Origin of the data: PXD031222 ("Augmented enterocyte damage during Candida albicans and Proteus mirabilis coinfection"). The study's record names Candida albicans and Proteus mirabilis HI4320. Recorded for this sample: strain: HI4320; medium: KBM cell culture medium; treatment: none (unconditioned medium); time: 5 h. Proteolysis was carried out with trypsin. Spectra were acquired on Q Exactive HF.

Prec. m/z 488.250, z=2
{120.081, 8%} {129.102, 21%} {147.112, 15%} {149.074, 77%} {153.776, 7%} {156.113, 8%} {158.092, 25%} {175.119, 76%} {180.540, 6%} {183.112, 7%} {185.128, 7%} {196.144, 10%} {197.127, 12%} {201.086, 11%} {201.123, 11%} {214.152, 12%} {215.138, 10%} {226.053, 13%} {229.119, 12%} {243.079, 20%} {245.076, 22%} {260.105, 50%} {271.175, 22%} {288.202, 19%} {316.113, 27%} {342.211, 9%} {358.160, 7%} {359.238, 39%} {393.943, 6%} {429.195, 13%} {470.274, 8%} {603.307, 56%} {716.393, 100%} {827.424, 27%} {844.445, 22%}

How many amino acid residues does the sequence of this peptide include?
Residue count: 8.

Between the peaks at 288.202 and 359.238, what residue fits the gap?
The gap equals 71.036 and corresponds to alanine (A), which has a residue mass of 71.037.

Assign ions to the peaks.
mz,ion
175.12,y1 +R
288.20,y2 +L
359.24,y3 +A
603.31,y5 +DE
716.39,y6 +L
844.45,y7 +Q
260.11,b2 +MQ
158.09,y1-NH3
271.18,y2-NH3
342.21,y3-NH3
470.27,y4-H2O
827.42,y7-NH3
243.08,b2-NH3
185.13,int. AL
201.09,int. EA
201.12,int. LD-CO
229.12,int. LD
245.08,int. DE
316.11,int. DEA
358.16,int. LDE
429.20,int. LDEA

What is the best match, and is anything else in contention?
MQLDEALR, probability 99%

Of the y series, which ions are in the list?
y1, y2, y3, y5, y6 and y7.

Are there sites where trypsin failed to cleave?
Count: 0.

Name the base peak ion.
The peak at m/z 716.393 is the ion y6, which here means the last 6 residues (LDEALR), charge 1+.

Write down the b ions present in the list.
b2.